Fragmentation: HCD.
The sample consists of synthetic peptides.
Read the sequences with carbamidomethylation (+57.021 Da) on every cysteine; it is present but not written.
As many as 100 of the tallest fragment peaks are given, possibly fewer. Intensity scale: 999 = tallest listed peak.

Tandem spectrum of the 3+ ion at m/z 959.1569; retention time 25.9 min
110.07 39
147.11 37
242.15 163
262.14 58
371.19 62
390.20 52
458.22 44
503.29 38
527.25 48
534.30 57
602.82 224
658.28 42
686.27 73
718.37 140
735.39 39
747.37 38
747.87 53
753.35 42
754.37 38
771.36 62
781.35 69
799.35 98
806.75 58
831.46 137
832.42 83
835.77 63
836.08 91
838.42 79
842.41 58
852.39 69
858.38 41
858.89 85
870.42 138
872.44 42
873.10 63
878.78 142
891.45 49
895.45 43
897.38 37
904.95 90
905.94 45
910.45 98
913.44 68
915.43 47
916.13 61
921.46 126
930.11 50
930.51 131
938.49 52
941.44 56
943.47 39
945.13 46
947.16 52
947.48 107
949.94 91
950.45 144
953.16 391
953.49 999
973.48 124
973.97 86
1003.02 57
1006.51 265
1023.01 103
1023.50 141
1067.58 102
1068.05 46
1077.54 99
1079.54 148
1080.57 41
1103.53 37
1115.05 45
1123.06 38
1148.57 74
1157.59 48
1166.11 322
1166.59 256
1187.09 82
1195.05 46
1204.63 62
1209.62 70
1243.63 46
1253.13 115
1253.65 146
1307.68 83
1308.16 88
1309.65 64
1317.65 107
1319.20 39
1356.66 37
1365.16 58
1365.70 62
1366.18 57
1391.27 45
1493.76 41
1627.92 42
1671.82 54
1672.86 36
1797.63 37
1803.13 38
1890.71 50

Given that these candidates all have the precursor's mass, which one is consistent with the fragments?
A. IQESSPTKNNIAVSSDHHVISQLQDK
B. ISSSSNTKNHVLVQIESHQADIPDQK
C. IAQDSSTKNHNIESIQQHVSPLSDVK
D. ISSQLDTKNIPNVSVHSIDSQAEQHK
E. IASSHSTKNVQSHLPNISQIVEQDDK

Answer: A (IQESSPTKNNIAVSSDHHVISQLQDK). Match counts for b and y ions: 33 for A, 4 for B, 4 for C, 2 for D and 4 for E.

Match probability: 0.99
Ion assignments:
110.07	imm(H)
147.11	y1
242.15	b2
262.14	y2
371.19	b3
390.20	y3
458.22	b4
503.29	y4
527.25	b5-H2O
534.30	y9++
602.82	y10++
718.37	y6
735.39	b14++
747.37	y13++
747.87	y13++ 13C
831.46	y7
832.42	y15++
878.78	y24+++
904.95	b17++
921.46	y25+++
930.51	y8
953.16	precursor-H2O+++
953.49	precursor-NH3+++
973.48	b18++
1003.02	y18++
1023.01	b19++
1067.58	y9
1079.54	b20++
1123.06	b21++
1157.59	y21-NH3++
1166.11	y21++
1187.09	b22++
1204.63	y10
1209.62	y22++
1243.63	b23++
1253.13	y23++
1307.68	b24++
1317.65	y24++
1356.66	b25-NH3++
1365.16	b25++
1365.70	b13-NH3
1493.76	y13
1671.82	b16